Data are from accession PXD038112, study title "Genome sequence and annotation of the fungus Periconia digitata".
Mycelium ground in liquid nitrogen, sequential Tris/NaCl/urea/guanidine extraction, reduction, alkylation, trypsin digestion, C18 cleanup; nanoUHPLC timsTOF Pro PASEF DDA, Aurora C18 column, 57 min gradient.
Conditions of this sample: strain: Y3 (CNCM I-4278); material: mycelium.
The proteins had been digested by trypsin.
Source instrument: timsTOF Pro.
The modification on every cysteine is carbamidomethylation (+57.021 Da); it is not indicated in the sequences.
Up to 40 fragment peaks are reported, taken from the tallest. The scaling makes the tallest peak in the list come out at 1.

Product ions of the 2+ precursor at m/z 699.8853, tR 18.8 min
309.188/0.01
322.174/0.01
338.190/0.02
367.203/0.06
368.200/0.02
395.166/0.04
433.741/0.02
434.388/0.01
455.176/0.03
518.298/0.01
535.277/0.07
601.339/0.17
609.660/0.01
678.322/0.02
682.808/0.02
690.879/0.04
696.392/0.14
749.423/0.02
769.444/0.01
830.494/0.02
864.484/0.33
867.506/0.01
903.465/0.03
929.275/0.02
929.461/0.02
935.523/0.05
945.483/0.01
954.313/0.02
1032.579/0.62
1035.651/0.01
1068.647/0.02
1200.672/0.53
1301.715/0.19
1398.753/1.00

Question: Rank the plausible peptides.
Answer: PTPAPAPAPEPVVR
How sure: 99%

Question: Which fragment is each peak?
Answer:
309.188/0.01 n/a
322.174/0.01 n/a
338.190/0.02 n/a
367.203/0.06 b4
368.200/0.02 n/a
395.166/0.04 n/a
433.741/0.02 n/a
434.388/0.01 n/a
455.176/0.03 n/a
518.298/0.01 n/a
535.277/0.07 b6
601.339/0.17 n/a
609.660/0.01 n/a
678.322/0.02 n/a
682.808/0.02 n/a
690.879/0.04 precursor-H2O++
696.392/0.14 y6
749.423/0.02 y7-H2O
769.444/0.01 n/a
830.494/0.02 n/a
864.484/0.33 y8
867.506/0.01 n/a
903.465/0.03 n/a
929.275/0.02 n/a
929.461/0.02 b10
935.523/0.05 y9
945.483/0.01 n/a
954.313/0.02 n/a
1032.579/0.62 y10
1035.651/0.01 n/a
1068.647/0.02 n/a
1200.672/0.53 y12
1301.715/0.19 y13
1398.753/1.00 precursor

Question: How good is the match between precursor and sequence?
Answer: Error -7.6 ppm vs. calculated m/z 699.8906.